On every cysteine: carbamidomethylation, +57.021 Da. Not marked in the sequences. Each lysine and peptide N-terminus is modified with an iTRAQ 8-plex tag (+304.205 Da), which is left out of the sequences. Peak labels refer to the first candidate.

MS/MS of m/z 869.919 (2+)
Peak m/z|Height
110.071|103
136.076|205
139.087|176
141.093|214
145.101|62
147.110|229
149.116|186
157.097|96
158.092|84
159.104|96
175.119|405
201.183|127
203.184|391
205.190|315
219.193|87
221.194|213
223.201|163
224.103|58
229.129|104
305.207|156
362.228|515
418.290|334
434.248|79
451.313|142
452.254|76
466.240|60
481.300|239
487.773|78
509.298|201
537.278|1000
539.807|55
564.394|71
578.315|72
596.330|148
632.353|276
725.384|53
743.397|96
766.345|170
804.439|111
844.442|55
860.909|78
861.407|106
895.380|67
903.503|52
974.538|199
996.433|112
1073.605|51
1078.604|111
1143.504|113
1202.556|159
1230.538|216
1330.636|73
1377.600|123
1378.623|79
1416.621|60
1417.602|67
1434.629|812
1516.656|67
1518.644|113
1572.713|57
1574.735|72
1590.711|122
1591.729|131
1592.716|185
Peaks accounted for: [(175.119, "y1"), (466.240, "y4"), (537.278, "y5"), (766.345, "y7"), (895.380, "y8"), (996.433, "y9"), (1143.504, "y10"), (1230.538, "y11"), (1377.600, "y12"), (362.228, "b1"), (509.298, "b2"), (596.330, "b3"), (743.397, "b4"), (844.442, "b5"), (1202.556, "b8"), (1330.636, "b10"), (158.092, "y1-17"), (229.129, "y2-17"), (578.315, "b3-18"), (725.384, "b4-18"), (481.300, "a2"), (860.909, "precursor-18^2"), (861.407, "precursor-17^2"), (136.076, "immonium Y")]
Best hit: GFSFTENDAGYAR
ID confidence: almost certain, 99%
Lower-ranked matches: n/a
Modifications: only the fixed ones | Molecular formula: C70[13C]7H111N20[15N]O25 | Cleavages seen: 10 of 12 | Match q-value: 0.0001 | Protein: Carboxypeptidase (C7M84_023805, A0A3R7QLR9) | Residues: 159-171 | Precursor neutral mass: 1737.823 Da | Order taken from the database: N7-D8, Y11-A12

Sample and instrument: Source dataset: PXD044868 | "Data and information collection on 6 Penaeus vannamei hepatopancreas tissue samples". organism=Penaeus vannamei. Sample conditions: material: hepatopancreas; treatment: white spot syndrome virus infection; time: 12 h post infection. The proteins underwent trypsin digestion. Instrument = Q Exactive HF.